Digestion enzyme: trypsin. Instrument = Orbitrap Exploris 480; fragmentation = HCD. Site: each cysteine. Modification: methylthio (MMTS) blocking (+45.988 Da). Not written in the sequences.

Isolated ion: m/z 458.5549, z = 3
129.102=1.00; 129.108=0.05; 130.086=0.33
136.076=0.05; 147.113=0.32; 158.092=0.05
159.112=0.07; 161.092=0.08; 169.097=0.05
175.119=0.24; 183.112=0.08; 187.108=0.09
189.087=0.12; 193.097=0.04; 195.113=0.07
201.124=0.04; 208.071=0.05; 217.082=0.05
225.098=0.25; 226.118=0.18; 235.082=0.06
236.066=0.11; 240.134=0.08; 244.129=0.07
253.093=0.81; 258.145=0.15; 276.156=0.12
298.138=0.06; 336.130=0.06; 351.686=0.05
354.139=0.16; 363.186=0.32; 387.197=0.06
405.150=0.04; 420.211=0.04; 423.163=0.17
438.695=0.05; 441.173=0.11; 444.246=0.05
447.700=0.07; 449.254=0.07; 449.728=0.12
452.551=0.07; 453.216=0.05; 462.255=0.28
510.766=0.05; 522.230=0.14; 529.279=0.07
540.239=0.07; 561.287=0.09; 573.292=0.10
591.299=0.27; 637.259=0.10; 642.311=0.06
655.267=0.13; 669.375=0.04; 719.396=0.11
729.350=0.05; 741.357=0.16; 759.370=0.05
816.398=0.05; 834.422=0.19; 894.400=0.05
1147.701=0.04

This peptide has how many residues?
12 residues.

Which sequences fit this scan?
DHTSVDKEVSEK
Assignment confidence: very strong

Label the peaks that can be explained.
y1-H2O = 129.102, y1-NH3 = 130.086, y1 = 147.113, int(SV-CO) = 159.112, int(TS-CO) = 161.092, int(SV-H2O) = 169.097, int(SV) = 187.108, int(TS) = 189.087, int(SE) = 217.082, a2 = 225.098, b2-H2O = 235.082, int(DK) = 244.129, b2 = 253.093, y2-H2O = 258.145, y2 = 276.156, b3-H2O = 336.130, y6-NH3 2+ = 351.686, b3 = 354.139, y3 = 363.186, y11 3+ = 420.211, b4-H2O = 423.163, b4 = 441.173, y4-H2O = 444.246, b8-H2O 2+ = 447.700, prec-H2O 3+ = 452.551, y4 = 462.255, y9 2+ = 510.766, b5-H2O = 522.230, b5 = 540.239, y10 2+ = 561.287, y5-H2O = 573.292, y5 = 591.299, b6-H2O = 637.259, b6 = 655.267, y6 = 719.396, y7 = 834.422, b8-H2O = 894.400